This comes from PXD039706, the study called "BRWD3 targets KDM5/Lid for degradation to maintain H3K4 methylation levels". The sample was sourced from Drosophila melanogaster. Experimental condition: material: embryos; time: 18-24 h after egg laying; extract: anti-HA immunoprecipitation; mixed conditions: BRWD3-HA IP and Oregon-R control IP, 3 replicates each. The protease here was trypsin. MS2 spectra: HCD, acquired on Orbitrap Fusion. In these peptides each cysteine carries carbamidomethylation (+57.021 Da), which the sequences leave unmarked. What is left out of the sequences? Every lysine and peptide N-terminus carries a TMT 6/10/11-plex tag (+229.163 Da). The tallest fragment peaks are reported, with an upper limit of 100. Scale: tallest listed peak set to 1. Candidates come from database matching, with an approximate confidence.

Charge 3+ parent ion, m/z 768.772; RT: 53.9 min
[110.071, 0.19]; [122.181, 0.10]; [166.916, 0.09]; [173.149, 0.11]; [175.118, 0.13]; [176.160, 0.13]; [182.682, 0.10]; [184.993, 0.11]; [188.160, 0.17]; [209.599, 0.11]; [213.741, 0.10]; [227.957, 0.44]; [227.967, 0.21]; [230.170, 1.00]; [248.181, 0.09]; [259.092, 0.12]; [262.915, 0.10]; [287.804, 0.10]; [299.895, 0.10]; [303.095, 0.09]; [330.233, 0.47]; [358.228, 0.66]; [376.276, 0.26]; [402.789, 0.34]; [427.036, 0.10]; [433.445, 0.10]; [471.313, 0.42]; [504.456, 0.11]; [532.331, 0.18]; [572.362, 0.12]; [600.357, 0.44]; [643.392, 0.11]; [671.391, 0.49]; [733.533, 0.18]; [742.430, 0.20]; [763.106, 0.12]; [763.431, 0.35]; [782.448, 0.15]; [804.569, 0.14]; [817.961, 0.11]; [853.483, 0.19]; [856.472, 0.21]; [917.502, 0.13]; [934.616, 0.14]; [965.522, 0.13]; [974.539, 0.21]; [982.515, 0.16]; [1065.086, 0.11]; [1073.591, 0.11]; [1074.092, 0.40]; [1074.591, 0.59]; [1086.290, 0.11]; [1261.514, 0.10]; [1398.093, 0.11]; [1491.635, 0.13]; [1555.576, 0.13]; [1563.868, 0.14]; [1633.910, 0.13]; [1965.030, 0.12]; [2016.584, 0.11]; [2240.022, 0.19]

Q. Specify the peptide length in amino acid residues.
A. Residue count: 15.

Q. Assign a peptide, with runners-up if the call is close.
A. QLEAANGSLEEEAKK 0.99

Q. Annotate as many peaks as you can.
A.
- 376.276: y1
- 733.533: y2
- 804.569: y3
- 402.789: y3²⁺
- 1633.910: y11
- 917.502: y13²⁺
- 358.228: b1
- 471.313: b2
- 600.357: b3
- 671.391: b4
- 742.430: b5
- 856.472: b6
- 965.522: y14-NH3²⁺
- 982.515: b8-H2O
- 330.233: a1
- 572.362: a3
- 230.170: intact tag

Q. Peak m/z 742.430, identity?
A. The signal at m/z 742.430 corresponds to b5, namely the first 5 residues (QLEAA), charge 1+.

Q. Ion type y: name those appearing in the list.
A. y1, y2, y3, y11 and y13.